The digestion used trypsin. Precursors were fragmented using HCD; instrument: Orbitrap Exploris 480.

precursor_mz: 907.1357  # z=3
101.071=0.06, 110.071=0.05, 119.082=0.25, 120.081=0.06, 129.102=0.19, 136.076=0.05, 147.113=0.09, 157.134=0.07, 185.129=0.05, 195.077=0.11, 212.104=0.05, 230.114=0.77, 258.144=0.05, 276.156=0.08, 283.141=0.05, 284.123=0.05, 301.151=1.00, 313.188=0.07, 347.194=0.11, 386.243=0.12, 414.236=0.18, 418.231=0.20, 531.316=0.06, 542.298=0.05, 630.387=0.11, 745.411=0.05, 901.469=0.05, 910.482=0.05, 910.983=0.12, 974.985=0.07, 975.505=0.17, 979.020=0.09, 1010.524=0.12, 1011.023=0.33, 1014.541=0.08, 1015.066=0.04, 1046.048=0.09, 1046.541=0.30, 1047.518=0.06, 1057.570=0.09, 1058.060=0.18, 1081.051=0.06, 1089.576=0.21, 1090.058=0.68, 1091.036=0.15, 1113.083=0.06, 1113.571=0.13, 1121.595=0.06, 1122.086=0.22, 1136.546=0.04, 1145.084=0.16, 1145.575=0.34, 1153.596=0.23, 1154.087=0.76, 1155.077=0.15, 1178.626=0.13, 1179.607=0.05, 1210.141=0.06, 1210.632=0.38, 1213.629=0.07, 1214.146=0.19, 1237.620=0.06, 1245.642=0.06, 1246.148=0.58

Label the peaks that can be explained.
immonium Q	101.071
y1-H2O	129.102
y1	147.113
b2-H2O	212.104
b2	230.114
y2-H2O	258.144
y2	276.156
b3-H2O	283.141
b3-NH3	284.123
b3	301.151
int(QAI)	313.188
y3	347.194
a4	386.243
b4	414.236
y4	418.231
y5	531.316
b5	542.298
y6	630.387
y7	745.411
p-NH3+++	901.469
y16++	910.482
y18++	1010.524
y19++	1046.048
y20-NH3++	1081.051
y21-NH3++	1145.084
y21++	1153.596
y22++	1210.141
b23-H2O++	1213.629
y23++	1245.642

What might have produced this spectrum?
TQAIQSAAESTEM(ox)LLRIDDVIAAEK
Confidence: 99%

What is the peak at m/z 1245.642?
mz=1245.642; ion=y23++; description=the last 23 residues (AIQSAAESTEMLLRIDDVIAAEK), charge 2+

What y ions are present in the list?
y1, y2, y3, y4, y5, y6, y7, y16, y18, y19, y21, y22 and y23.

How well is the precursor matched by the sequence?
Calculated m/z: 907.1321; error: +3.9 ppm.

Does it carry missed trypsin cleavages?
1 in total, after R16.